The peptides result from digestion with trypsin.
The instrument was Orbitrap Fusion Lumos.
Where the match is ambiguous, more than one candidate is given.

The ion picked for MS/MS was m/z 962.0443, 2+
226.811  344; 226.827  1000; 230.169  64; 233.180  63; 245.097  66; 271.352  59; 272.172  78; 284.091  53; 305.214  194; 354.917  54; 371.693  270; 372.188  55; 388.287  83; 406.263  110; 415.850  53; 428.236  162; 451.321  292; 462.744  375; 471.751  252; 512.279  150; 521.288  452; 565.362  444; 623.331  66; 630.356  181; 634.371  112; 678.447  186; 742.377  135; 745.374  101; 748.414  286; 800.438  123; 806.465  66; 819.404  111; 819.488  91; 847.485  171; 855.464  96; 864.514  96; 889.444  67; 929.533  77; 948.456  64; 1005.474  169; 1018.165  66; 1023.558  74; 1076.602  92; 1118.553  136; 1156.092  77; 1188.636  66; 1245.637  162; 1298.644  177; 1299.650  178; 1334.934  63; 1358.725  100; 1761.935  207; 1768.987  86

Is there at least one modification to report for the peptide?
Yes - a TMTpro tag on the N-terminus and a TMTpro tag on K11.

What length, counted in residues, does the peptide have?
The peptide is 11 residues long.

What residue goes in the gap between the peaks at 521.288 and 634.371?
The two peaks differ by 113.083; this matches leucine or isoleucine (L/I), residue mass 113.084.

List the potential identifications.
1) [TMTpro]-TDLNVDPWINK[TMTpro] (confidence 0.99)

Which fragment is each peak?
tag ion at 305.214 | b1 at 406.263 | y1 at 451.321 | b2 at 521.288 | y2 at 565.362 | b3 at 634.371 | y3 at 678.447 | b4 at 748.414 | a5 at 819.488 | b5 at 847.485 | y4 at 864.514 | y6 at 1076.602 | b8 at 1245.637 | b9 at 1358.725
Probable second peptide in the scan: [TMTpro]-HEGNISVFGFEPM[Oxidation]LGEGGYQAAPR/3 at m/z 961.81, with y2 at 272.172 | b4 at 742.377 | y8 at 819.404 | b5 at 855.464 | y9 at 948.456 | y10 at 1005.474 | y11 at 1118.553 | b8 at 1188.636